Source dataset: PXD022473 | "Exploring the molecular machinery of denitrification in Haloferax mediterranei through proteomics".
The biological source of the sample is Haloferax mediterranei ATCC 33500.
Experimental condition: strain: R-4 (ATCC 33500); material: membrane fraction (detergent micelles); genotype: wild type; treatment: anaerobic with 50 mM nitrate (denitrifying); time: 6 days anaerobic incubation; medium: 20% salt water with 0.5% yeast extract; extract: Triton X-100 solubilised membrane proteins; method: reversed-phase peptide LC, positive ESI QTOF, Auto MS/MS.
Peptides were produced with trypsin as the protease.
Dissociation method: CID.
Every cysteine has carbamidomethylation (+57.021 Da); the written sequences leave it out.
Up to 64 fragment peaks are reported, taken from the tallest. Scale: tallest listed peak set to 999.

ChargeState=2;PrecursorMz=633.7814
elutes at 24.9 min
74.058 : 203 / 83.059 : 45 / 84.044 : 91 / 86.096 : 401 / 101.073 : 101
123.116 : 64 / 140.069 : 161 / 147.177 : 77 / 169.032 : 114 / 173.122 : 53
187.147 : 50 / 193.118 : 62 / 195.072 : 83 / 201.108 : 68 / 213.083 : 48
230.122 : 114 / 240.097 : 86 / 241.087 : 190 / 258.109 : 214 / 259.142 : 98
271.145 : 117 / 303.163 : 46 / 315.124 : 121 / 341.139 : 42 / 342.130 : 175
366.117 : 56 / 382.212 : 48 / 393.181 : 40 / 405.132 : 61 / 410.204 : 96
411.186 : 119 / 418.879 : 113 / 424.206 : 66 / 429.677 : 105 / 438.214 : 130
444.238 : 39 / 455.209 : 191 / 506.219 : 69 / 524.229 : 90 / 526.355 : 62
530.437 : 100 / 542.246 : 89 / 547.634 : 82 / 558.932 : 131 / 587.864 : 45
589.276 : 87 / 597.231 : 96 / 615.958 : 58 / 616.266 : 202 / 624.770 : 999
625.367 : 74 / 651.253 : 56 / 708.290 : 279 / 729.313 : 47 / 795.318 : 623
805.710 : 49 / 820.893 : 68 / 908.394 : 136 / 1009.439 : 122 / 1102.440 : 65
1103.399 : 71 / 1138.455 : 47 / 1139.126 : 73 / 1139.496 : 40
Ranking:
  QETLSGEEMDK - 0.99
Mods: none
Elemental formula: C50H83N13O23S
Monoisotopic mass: 1265.5445 Da
Precursor error: +2.9 ppm
Cleavages seen: 6 of 10
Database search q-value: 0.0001
From protein: (2Fe-2S)-binding protein (fdx, I3R5R2)
Residues: 162-172
Taxon: Haloferax mediterranei
Precursor neutral mass: 1265.548 Da
Residues the ladder does not order: Q1-E2, M9-K11
What each peak is:
ion	m/z
y3	393.18
y5	651.25
y6	708.29
y7	795.32
y8	908.39
y9	1009.44
b2	258.11
b2-18	240.10
b3-18	341.14
b3-17	342.13
b4-17	455.21
b5-17	542.25
b10-18	1102.44
b10-17	1103.40
prec-18(2+)	624.77
imm(E-18)	84.04
imm(L/I)	86.10